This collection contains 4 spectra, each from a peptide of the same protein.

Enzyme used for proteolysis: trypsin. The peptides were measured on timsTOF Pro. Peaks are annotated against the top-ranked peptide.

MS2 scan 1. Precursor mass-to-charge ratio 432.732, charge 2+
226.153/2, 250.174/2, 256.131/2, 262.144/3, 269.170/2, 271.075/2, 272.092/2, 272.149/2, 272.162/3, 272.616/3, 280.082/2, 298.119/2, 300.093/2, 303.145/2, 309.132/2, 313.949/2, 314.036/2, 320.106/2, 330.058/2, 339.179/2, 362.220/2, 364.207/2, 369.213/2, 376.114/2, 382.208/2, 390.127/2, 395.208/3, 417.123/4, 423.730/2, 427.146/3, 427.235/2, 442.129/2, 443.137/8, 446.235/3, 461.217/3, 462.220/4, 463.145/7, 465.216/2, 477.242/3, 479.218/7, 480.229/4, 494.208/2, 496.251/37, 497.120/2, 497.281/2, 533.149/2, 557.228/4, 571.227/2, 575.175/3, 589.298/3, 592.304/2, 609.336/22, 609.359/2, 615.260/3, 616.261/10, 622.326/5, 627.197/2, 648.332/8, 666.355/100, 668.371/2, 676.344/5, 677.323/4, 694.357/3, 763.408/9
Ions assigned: 395.208 -> y3 | 496.251 -> y4 | 609.336 -> y5 | 666.355 -> y6 | 763.408 -> y7 | 382.208 -> y7++ | 256.131 -> b3 | 369.213 -> b4 | 592.304 -> y5-NH3 | 423.730 -> precursor-H2O++ | 272.162 -> internal GIT | 589.298 -> internal PGITGY
Hits:
1. TPGITGYR | firm, 99%

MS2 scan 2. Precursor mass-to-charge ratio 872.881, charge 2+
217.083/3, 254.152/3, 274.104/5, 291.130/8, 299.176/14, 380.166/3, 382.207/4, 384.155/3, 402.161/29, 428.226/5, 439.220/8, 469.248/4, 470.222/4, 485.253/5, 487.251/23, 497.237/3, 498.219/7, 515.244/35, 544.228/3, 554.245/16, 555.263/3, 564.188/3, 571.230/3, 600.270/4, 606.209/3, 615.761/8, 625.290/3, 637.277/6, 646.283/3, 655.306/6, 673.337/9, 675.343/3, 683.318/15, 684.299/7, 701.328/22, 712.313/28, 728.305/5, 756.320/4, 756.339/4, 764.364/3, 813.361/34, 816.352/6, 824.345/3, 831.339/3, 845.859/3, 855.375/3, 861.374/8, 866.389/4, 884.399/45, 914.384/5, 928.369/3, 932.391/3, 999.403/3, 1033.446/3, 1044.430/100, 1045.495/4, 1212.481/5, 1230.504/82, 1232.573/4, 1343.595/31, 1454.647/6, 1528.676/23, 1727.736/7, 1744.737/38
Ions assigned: 439.220 -> y3 | 554.245 -> y4 | 625.290 -> y5 | 712.313 -> y6 | 813.361 -> y7 | 884.399 -> y8 | 1044.430 -> y9 | 1230.504 -> y10 | 615.761 -> y10++ | 1343.595 -> y11 | 1528.676 -> y13 | 217.083 -> b2 | 274.104 -> b3 | 402.161 -> b4 | 515.244 -> b5 | 701.328 -> b6 | 932.391 -> b8 | 1033.446 -> b9 | 866.389 -> y8-H2O | 1212.481 -> y10-H2O | 1454.647 -> y12-NH3 | 756.320 -> y13-NH3++ | 384.155 -> b4-H2O | 497.237 -> b5-H2O | 498.219 -> b5-NH3 | 683.318 -> b6-H2O | 684.299 -> b6-NH3 | 914.384 -> b8-H2O | 487.251 -> a5 | 485.253 -> internal GQLW
Hits:
1. TDGQLWC[Carbamidomethyl]ATSADYEK | firm, 99%

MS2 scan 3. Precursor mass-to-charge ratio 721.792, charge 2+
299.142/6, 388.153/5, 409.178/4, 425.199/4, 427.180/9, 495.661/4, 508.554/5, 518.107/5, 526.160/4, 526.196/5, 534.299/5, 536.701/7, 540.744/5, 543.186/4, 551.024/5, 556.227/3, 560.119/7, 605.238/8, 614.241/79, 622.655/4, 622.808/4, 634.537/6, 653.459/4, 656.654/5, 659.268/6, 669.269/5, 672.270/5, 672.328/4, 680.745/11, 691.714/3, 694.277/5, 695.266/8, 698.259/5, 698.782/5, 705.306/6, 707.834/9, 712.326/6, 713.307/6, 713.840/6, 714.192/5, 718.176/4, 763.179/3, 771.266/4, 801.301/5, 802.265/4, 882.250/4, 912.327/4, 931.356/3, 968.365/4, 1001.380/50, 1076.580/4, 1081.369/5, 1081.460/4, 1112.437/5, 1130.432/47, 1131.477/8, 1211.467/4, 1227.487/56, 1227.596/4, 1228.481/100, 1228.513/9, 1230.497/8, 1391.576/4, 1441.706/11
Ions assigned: 425.199 -> y3 | 801.301 -> y6 | 1001.380 -> y8 | 1130.432 -> y9 | 1227.487 -> y10 | 614.241 -> y10++ | 912.327 -> y7-H2O | 605.238 -> y10-H2O++ | 669.269 -> y11-H2O++ | 427.180 -> internal PEAE | 526.160 -> internal SC[Carbamidomethyl]YD
Hits:
1. SQPEAEESC[Carbamidomethyl]YDK | firm, 99%

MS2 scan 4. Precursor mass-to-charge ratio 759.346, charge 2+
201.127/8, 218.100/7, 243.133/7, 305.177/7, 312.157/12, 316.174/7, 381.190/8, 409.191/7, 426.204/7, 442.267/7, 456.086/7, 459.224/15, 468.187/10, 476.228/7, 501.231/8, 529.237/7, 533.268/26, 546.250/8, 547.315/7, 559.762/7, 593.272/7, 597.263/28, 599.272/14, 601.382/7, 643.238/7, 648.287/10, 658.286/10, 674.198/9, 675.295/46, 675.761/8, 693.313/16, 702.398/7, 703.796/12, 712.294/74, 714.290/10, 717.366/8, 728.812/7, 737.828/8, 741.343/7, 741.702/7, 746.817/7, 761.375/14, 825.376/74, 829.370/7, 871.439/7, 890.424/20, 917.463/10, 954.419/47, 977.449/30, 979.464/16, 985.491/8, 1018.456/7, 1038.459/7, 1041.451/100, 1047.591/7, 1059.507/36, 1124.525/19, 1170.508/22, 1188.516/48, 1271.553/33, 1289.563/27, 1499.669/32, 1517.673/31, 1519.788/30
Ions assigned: 409.191 -> y3 | 597.263 -> y5 | 712.294 -> y6 | 825.376 -> y7 | 954.419 -> y8 | 1041.451 -> y9 | 1188.516 -> y10 | 1289.563 -> y11 | 693.313 -> b6 | 533.268 -> y5-CH4SO | 761.375 -> y7-CH4SO | 890.424 -> y8-CH4SO | 977.449 -> y9-CH4SO | 1124.525 -> y10-CH4SO | 1170.508 -> y10-H2O | 1271.553 -> y11-H2O | 312.157 -> b3-H2O | 459.224 -> b4-H2O | 546.250 -> b5-H2O | 675.295 -> b6-H2O | 201.127 -> a2 | 1517.673 -> precursor | 243.133 -> internal EI
Hits:
1. DLTFSEIDSTSM[Oxidation]R | firm, 99%

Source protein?
Fibronectin (fn1b, A0A8C9ZX75, Sander lucioperca).